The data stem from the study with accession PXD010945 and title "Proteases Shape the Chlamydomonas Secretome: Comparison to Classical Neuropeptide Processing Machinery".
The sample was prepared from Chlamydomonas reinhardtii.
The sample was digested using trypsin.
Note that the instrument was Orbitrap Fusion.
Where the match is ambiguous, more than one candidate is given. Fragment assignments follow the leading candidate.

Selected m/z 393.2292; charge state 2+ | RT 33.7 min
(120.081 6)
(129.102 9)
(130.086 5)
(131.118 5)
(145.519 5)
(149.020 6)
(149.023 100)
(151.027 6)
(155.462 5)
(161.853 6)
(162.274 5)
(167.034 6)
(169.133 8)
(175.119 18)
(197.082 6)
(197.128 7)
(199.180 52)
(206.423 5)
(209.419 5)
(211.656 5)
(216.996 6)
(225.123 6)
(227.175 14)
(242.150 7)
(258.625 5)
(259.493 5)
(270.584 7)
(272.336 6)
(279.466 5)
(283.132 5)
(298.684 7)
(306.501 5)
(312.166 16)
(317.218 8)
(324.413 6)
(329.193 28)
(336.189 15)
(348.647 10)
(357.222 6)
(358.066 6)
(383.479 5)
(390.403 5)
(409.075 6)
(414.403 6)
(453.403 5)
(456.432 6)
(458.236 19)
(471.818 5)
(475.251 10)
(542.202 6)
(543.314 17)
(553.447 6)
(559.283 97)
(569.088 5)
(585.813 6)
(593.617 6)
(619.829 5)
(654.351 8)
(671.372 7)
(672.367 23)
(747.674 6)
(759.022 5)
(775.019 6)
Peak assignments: {"y1 +R": 175.12, "y3 +GP": 329.19, "y4 +E": 458.24, "y5 +T": 559.28, "y6 +L": 672.37, "b2 +LL": 227.18, "y3-NH3": 312.17, "y6-H2O": 654.35, "a2": 199.18}
Best candidate: LLTEGPR (0.99)
Modifications: none
Molecular formula: C34H60N10O11
Theoretical neutral mass: 784.4443 Da
Precursor mass error: -0.6 ppm
Matched intensity: 39%
Protein: Uncharacterized protein (CHLRE_03g157950v5, A0A2K3DW61)
Position in protein: 376-382
Species: Chlamydomonas reinhardtii
Measured neutral mass: 784.444 Da